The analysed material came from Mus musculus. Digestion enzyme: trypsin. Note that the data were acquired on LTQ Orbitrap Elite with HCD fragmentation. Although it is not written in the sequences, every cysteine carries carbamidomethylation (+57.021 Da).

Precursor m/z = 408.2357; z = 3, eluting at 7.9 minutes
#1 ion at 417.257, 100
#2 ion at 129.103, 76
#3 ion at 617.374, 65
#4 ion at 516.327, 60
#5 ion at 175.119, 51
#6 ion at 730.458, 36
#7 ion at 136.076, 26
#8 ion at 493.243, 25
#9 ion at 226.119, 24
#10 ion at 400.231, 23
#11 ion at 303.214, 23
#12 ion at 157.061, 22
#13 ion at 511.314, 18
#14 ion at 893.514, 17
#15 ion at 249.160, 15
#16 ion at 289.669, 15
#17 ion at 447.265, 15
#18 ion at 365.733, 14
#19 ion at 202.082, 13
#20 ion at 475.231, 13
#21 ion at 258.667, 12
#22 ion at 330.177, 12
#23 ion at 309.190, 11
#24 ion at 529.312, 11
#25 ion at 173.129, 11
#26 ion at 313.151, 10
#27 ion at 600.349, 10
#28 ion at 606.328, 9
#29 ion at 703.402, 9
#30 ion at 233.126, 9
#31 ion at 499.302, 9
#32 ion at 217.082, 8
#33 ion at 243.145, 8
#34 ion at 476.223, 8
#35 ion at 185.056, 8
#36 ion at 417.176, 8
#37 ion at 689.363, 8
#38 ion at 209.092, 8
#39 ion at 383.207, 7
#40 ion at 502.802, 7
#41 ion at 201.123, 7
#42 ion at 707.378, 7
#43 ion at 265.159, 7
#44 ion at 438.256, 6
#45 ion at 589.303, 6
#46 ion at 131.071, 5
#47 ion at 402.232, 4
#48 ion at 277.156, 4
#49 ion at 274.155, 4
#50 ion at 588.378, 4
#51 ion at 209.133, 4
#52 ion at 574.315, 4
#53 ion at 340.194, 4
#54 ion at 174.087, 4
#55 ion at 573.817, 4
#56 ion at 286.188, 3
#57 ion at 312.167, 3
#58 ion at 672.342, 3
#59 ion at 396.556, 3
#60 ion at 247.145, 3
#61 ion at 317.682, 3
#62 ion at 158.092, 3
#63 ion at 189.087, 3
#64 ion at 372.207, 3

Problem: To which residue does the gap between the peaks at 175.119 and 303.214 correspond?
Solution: Gap of 128.095 observed, consistent with residue mass 128.095 for lysine (K).

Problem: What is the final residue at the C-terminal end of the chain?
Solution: Arginine, i.e. R.

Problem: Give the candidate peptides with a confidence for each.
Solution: SNKYLTVNKR - 99%

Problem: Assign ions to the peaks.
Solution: Imm-Y = 136.076; y1-NH3 = 158.092; int. TV-CO = 173.129; a2 = 174.087; y1 = 175.119; b2-NH3 = 185.056; int. TV = 201.123; b2 = 202.082; y3^2 = 209.133; int. NK = 243.145; int. YL-CO = 249.160; y4^2 = 258.667; int. YL = 277.156; y2-NH3 = 286.188; y2 = 303.214; y5^2 = 309.190; b3-H2O = 312.167; b3-NH3 = 313.151; b3 = 330.177; y6^2 = 365.733; y3-NH3 = 400.231; prec-H2O^3 = 402.232; y3 = 417.257; y7-H2O^2 = 438.256; y7^2 = 447.265; b4-H2O = 475.231; b4 = 493.243; y4-NH3 = 499.302; y8-NH3^2 = 502.802; y8^2 = 511.314; y4 = 516.327; b5-NH3 = 589.303; y5-NH3 = 600.349; b5 = 606.328; y5 = 617.374; b6-H2O = 689.363; b6 = 707.378; y6 = 730.458; y7 = 893.514

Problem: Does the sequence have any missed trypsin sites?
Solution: Missed sites: 2, after K3 and K9.